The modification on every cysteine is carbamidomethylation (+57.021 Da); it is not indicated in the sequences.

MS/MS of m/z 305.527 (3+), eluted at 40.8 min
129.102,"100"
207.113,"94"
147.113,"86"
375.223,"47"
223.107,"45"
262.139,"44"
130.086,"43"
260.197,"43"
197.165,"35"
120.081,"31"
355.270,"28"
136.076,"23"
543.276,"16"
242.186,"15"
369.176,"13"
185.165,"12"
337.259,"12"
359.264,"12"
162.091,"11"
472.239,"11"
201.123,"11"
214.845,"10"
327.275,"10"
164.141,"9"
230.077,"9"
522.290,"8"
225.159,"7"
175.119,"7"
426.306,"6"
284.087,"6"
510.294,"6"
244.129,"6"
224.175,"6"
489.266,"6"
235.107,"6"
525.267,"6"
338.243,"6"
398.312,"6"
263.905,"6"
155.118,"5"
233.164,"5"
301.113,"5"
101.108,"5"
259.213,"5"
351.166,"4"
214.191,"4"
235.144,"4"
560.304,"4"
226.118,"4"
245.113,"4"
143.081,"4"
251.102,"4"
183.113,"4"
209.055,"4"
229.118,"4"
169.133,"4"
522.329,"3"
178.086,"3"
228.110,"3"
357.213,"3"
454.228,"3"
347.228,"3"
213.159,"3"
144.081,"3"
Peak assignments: y1 +K (147.113), y2 +L (260.197), y3 +D (375.223), y4 +N (489.266), y5 +A (560.304), b2 +KI (242.186), b3 +L (355.270), b4 +A (426.306), y1-H2O (129.102), y1-NH3 (130.086), y3-H2O (357.213), y4-NH3 (472.239), y5-NH3 (543.276), b2-H2O (224.175), b2-NH3 (225.159), b3-H2O (337.259), b3-NH3 (338.243), b3-H2O²⁺ (169.133), a1 (101.108), a2 (214.191), a3 (327.275), a4 (398.312), internal AND (301.113)
Possible identities:
1. KILANDLK (prob. 99%)
PTMs: none | Elemental formula: C41H75N11O12 | Calculated mass: 913.5597 Da | Share of listed intensity explained: 49% | Cleavages seen: 6 of 7

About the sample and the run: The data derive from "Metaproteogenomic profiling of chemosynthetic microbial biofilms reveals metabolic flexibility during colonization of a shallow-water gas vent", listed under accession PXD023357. The proteins had been digested by trypsin.